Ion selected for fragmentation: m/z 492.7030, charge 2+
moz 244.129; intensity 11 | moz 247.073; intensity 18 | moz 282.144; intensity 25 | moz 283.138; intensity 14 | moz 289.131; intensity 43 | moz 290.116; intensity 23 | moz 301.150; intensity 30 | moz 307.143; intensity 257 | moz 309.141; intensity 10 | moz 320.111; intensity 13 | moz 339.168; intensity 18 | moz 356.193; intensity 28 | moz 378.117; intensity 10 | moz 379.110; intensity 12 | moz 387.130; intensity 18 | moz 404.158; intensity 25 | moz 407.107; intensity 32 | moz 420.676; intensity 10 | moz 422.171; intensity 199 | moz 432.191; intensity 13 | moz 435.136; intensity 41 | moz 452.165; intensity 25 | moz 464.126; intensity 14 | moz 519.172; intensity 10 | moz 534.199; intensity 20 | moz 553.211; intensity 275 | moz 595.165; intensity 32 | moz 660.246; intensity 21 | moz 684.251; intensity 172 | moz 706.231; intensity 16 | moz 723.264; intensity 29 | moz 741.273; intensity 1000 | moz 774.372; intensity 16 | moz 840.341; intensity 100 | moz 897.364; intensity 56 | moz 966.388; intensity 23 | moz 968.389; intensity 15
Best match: SGVGMMDC[Carbamidomethyl]K [almost certain, 99%]
Mods: carbamidomethylation on C8; Theoretical neutral mass: 983.3875 Da; Error: +4.0 ppm; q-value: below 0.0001; Protein match: Elongation factor Ts (tsf, B8GWS2); Location: 16-24; Observed mass: 983.391 Da; Residues the ladder does not order: C8-K9
Fragment annotation: 741.273 = y6; 553.211 = y4; 307.143 = y2; 422.171 = y3; 684.251 = y5; 840.341 = y7; 897.364 = y8; 289.131 = y2-H2O; 435.136 = int(GMMD); 407.107 = int(MDC[Carbamidomethyl]); 301.150 = b4; 723.264 = y6-H2O; 404.158 = y3-H2O; 290.116 = y2-NH3; 660.246 = b7-H2O; 247.073 = int(MD); 283.138 = b4-H2O; 320.111 = int(GMM); 432.191 = b5; 244.129 = b3; 378.117 = int(MMD); 420.676 = y7(2+)

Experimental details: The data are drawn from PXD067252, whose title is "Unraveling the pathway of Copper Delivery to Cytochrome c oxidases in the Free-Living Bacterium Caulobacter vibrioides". Sample species: Caulobacter vibrioides NA1000. Conditions of this sample: strain: NA1000; material: whole cells. Digestion of the proteins employed trypsin. MS/MS acquired on timsTOF Pro.